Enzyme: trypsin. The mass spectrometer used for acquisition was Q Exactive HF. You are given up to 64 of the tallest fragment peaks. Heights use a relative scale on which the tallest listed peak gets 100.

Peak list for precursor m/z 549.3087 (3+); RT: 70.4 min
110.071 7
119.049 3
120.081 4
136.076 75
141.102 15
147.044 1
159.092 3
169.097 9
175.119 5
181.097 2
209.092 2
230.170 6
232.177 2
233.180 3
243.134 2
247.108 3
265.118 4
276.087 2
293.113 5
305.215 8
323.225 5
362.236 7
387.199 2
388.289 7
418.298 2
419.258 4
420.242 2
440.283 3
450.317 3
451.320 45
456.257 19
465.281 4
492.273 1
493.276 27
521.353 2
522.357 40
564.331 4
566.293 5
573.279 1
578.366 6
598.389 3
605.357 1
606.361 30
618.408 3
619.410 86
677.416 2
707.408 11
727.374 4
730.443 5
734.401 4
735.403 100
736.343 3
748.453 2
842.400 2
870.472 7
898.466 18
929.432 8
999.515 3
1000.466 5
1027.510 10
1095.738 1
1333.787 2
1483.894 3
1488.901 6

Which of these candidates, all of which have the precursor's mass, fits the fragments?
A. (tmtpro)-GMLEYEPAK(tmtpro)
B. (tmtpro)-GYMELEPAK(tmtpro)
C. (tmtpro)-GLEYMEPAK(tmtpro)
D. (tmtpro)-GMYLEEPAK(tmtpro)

Best fit: A

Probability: 99%
Peak assignments:
136.076	imm(Y)
141.102	int. PA-CO
169.097	int. PA
243.134	int. LE
265.118	int. EY-CO
293.113	int. EY
305.215	intact tag
362.236	b_1
451.320	y_1
456.257	y_5++
465.281	a_2
493.276	b_2
522.357	y_2
578.366	a_3
606.361	b_3
619.410	y_3
707.408	a_4
730.443	y_4-H2O
735.403	b_4
748.453	y_4
870.472	a_5
898.466	b_5
999.515	a_6
1027.510	b_6